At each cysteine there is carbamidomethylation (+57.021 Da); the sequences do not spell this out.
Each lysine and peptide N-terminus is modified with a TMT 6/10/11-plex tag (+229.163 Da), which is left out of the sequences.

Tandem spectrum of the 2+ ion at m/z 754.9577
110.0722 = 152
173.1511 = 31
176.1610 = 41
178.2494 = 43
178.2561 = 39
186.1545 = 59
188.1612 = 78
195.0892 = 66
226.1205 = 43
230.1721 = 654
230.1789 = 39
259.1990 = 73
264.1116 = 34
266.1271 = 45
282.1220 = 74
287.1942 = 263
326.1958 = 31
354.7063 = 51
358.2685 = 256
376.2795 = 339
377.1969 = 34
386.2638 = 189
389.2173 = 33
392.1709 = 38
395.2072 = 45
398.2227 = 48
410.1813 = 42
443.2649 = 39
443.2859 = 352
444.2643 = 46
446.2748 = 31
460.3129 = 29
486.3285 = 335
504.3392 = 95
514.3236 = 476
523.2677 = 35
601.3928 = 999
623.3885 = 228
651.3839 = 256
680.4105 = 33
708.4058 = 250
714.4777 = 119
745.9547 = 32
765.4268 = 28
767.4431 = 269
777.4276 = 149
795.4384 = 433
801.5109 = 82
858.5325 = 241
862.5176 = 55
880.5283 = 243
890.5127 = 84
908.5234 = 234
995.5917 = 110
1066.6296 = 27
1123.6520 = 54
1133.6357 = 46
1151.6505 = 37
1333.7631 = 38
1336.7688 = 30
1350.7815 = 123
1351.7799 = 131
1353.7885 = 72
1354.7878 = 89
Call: GVGAHGSLPQK
Est. probability: 99%
Chemical formula: C61[13C]8H115N17[15N]2O18 | Calculated mass: 1507.8877 Da | Precursor mass error: +8.7 ppm | Share of listed intensity explained: 86% | Cleavages seen: 10 of 10 | Organism: Desulfitobacterium hafniense | Observed mass: 1507.901 Da
Peak annotations: 601.3928 = y(3), 230.1721 = tag ion, 514.3236 = b(4), 795.4384 = b(7), 443.2859 = b(3), 376.2795 = y(1), 486.3285 = y(2)-H2O, 767.4431 = a(7), 287.1942 = b(1), 651.3839 = b(5), 358.2685 = a(2), 708.4058 = b(6), 880.5283 = a(8), 858.5325 = y(6), 908.5234 = b(8), 623.3885 = a(5), 386.2638 = b(2), 110.0722 = Imm-H, 777.4276 = b(7)-H2O, 714.4777 = y(4), 995.5917 = y(7), 504.3392 = y(2), 890.5127 = b(8)-H2O, 801.5109 = y(5), 282.1220 = internal HGS, 259.1990 = a(1), 195.0892 = internal HG, 1123.6520 = y(9), 354.7063 = b(6)²⁺, 398.2227 = b(7)²⁺, 1133.6357 = b(10), 395.2072 = internal HGSL, 266.1271 = internal GAH, 226.1205 = internal PQ, 264.1116 = internal HGS-H2O, 389.2173 = b(7)-H2O²⁺, 680.4105 = a(6), 745.9547 = parent-H2O²⁺, 326.1958 = b(5)²⁺, 1066.6296 = y(8)

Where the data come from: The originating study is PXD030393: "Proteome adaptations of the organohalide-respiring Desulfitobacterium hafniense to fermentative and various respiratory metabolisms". Organism of origin: Desulfitobacterium hafniense DCB-2. Recorded for this sample: strain: DCB-2; material: cells; extract: OFF-Gel peptide fraction; fraction: 12. Digestion: trypsin. For these measurements the instrument was Orbitrap Fusion Lumos and fragmentation was done by HCD.